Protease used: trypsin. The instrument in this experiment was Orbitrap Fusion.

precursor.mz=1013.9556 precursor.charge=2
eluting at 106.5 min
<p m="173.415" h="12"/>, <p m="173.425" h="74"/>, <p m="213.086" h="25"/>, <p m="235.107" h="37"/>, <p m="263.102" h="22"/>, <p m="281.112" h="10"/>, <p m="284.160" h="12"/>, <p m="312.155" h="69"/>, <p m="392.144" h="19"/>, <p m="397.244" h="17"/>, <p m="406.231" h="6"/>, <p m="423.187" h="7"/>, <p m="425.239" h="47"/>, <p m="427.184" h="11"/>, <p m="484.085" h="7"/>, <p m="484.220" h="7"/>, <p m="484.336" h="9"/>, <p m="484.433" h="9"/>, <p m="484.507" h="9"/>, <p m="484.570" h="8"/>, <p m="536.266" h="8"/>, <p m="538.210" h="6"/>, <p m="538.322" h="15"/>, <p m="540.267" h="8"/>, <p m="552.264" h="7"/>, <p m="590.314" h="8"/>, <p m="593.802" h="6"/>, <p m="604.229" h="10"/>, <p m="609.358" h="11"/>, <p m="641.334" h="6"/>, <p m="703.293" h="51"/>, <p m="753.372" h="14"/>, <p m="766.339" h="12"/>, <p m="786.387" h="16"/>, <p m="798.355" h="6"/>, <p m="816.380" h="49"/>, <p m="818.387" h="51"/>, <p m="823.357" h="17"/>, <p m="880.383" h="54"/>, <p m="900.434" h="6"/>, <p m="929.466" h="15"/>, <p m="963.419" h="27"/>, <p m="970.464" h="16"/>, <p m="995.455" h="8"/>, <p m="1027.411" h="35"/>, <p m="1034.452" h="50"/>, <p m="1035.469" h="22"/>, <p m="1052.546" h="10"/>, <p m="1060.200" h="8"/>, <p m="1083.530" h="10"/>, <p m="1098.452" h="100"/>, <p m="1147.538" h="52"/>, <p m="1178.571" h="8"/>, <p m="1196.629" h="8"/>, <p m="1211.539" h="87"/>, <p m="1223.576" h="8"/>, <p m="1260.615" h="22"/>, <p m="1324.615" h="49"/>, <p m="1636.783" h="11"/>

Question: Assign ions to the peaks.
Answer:
y8+: 766.339
y9+ +G: 823.357
y10+ +G: 880.383
y11+ +M(ox): 1027.411
y12+ +A: 1098.452
y13+ +I: 1211.539
y14+ +I: 1324.615
y17++ +PDV: 818.387
b2+ +DF: 263.102
b3+ +E: 392.144
b5+ +PD: 604.229
b6+ +V: 703.293
b7+ +I: 816.380
b8+ +I: 929.466
b10+ +AM(ox): 1147.538
y11-CH4SO+: 963.419
y12-CH4SO+: 1034.452
y14-CH4SO+: 1260.615
y17-CH4SO++: 786.387
b10-CH4SO+: 1083.530
a2+: 235.107
int. PD: 213.086
int. PDV: 312.155
int. PDVI: 425.239
int. PDVII: 538.322
int. PDVIIA: 609.358

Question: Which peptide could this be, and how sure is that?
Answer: DFEPDVIIAM(ox)GGGSAM(ox)DAAK
ID confidence: 0.99

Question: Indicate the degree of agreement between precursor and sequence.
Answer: The m/z should be 1013.9584 in theory, so the error is -2.8 ppm.

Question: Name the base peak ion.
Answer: m/z 1098.452 = y12+; the last 12 residues (AMGGGSAMDAAK), charge 1+.

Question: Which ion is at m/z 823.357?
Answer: m/z 823.357 is labelled y9+, which refers to the last 9 residues (GGSAMDAAK), charge 1+.

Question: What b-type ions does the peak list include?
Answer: b2, b3, b5, b6, b7, b8 and b10.